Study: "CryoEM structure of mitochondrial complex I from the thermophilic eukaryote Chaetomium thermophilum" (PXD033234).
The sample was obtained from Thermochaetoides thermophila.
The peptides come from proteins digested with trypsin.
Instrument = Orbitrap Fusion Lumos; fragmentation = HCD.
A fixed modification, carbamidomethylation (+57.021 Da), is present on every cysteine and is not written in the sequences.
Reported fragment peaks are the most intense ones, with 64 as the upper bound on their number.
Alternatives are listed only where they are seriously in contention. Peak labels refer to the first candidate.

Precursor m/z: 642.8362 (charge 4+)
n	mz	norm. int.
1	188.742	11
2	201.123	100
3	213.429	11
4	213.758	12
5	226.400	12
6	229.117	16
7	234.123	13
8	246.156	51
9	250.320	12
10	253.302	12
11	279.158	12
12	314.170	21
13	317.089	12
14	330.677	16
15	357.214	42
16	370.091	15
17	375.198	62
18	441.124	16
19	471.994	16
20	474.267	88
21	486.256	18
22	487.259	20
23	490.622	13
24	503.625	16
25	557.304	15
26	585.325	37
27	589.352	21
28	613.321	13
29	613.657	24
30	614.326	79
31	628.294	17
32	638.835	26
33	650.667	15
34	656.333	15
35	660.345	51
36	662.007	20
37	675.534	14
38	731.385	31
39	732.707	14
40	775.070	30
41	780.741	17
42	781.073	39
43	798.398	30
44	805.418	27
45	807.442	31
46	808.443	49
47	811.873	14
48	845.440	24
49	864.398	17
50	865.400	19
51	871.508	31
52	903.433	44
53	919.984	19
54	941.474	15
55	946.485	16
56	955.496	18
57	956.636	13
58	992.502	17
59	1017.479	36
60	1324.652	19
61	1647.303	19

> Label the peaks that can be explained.
| m/z | ion |
|---|---|
| 246.156 | y2 |
| 375.198 | y3 |
| 474.267 | y4 |
| 660.345 | y5 |
| 330.677 | y5^2+ |
| 731.385 | y6 |
| 903.433 | y8 |
| 1017.479 | y9 |
| 628.294 | y11^2+ |
| 798.398 | y14^2+ |
| 992.502 | y17^2+ |
| 662.007 | y17^3+ |
| 780.741 | y20^3+ |
| 229.117 | b2 |
| 357.214 | b3 |
| 486.256 | b4 |
| 585.325 | b5 |
| 845.440 | b7 |
| 613.321 | b16^3+ |
| 775.070 | b20^3+ |
| 946.485 | b17-NH3^2+ |
| 201.123 | a2 |
| 613.657 | b16^3+ M+1 |
| 781.073 | y20^3+ M+1 |

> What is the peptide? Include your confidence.
DIKEVPYKIVQHTNGDAWVEAR
Match confidence: 99%